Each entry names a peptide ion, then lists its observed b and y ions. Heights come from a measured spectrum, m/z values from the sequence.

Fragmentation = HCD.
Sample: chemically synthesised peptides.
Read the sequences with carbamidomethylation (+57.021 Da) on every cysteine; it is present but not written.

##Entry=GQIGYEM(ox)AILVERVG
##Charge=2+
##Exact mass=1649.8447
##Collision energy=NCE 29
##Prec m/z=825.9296
M/Z  Height %  ion
186.0873  100  b2
299.1714  12  b3
331.2088  21  y3
356.1928  9  b4
460.2514  47  y4
559.3198  40  y5
672.4039  62  y6
733.3896  23  y13++
785.4880  30  y7
856.5251  23  y8
979.4553  9  b9
1003.5605  26  y9
1092.5394  8  b10
1132.6030  27  y10
1295.6664  14  y11
1352.6879  47  y12
1465.7720  10  y13

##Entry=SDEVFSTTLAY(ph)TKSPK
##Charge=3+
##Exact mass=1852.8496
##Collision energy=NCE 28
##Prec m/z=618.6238
M/Z  Height %  ion
147.1128  9  y1
203.0663  84  b2
244.1656  16  y2
331.1976  17  y3
332.1089  85  b3
402.1886  3  y6++
431.1772  22  b4
437.7072  9  y7++
459.2926  3  y4
494.2492  11  y8++
544.7730  16  y9++
560.3402  13  y5
595.2969  22  y10++
638.8129  44  y11++
712.3470  100  y12++
761.8813  33  y13++
803.3699  43  y6
826.4026  29  y14++
874.4070  82  y7
883.9161  6  y15++
987.4911  40  y8
1088.5387  24  y9
1189.5864  8  y10
1276.6184  8  y11

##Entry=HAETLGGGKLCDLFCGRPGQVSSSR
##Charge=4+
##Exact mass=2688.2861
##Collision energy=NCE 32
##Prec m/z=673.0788
M/Z  Height %  ion
175.1190  31  y1
209.1033  91  b2
338.1459  17  b3
409.2118  9  y8++
436.2150  8  y4
439.1936  15  b4
482.7642  33  b10++
487.2623  4  y9++
515.7731  16  y10++
552.2776  16  b5
562.7795  11  b11++
595.7884  28  y11++
609.2991  11  b6
620.2930  17  b12++
656.3244  26  y17+++
657.3172  5  b18+++
663.3420  6  y6
666.3206  17  b7
669.3226  91  y12++
675.3315  9  y18+++
676.8350  7  b13++
694.3387  5  y19+++
713.3458  38  y20+++
723.3420  33  b8
725.8646  69  y13++
750.3692  6  b14++
751.0405  29  y21+++
752.0334  11  b21+++
783.3781  63  y14++
784.7231  24  y22+++
817.4163  33  y8
827.7373  55  y23+++
851.4370  43  b9
863.3934  100  y15++
919.9354  62  y16++
983.9829  4  y17++
1012.4937  7  y18++
1041.0044  7  y19++
1069.5151  28  y20++
1126.0571  7  y21++
1176.5809  5  y22++

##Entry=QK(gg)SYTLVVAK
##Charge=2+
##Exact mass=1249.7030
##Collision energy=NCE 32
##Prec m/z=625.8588
M/Z  Height %  ion
147.1128  49  y1
218.1499  100  y2
317.2183  80  y3
371.2037  9  b2
416.2867  33  y4
418.2191  3  b6++
458.2358  4  b3
467.7533  2  b7++
529.3708  20  y5
561.8295  5  y9++
621.2991  2  b4
630.4185  36  y6
722.3468  3  b5
793.4818  28  y7
835.4308  13  b6
880.5139  89  y8
934.4993  10  b7
1033.5676  2  b8
1104.6047  2  b9
1122.6517  3  y9

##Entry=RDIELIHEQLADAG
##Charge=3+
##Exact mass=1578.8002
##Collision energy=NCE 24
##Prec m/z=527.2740
M/Z  Height %  ion
147.0764  11  y2
262.1034  2  y3
503.7694  2  b8++
567.7988  27  b9++
624.3408  36  b10++
627.3461  1  b5
659.8593  22  b11++
717.3728  100  b12++
740.4301  2  b6
752.8914  10  b13++

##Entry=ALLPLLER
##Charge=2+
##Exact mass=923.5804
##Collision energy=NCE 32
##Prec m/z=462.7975
M/Z  Height %  ion
175.1190  7  y1
185.1284  34  b2
298.2125  3  b3
304.1616  1  y2
314.1949  33  y5++
370.7369  3  y6++
417.2456  11  y3
530.3297  13  y4
627.3824  100  y5
740.4665  19  y6

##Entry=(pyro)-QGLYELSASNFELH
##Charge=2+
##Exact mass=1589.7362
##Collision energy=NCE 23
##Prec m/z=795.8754
M/Z  Height %  ion
156.0768  7  y1
269.1608  7  y2
282.1448  2  b3
398.2034  10  y3
445.2082  49  b4
509.2536  2  y9++
545.2719  9  y4
573.7749  2  y10++
574.2507  88  b5
655.3066  6  y11++
659.3148  13  y5
687.3348  31  b6
746.3468  44  y6
774.3668  10  b7
817.3839  39  y7
845.4039  1  b8
904.4159  100  y8
932.4360  1  b9
1017.5000  53  y9
1146.5426  15  y10
1193.5474  4  b11

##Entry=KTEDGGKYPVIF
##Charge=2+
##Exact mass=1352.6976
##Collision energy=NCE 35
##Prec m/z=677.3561
M/Z  Height %  ion
166.0863  58  y1
230.1499  35  b2
279.1703  100  y2
359.1925  31  b3
440.2140  19  b8++
474.2195  73  b4
475.2915  42  y4
488.7404  54  b9++
538.2745  73  b10++
588.2624  35  b6
594.8166  19  b11++
638.3548  15  y5
716.3574  54  b7
823.4713  4  y7
879.4207  58  b8
995.5197  8  y9
1075.5419  27  b10
1124.5623  8  y10
1225.6100  8  y11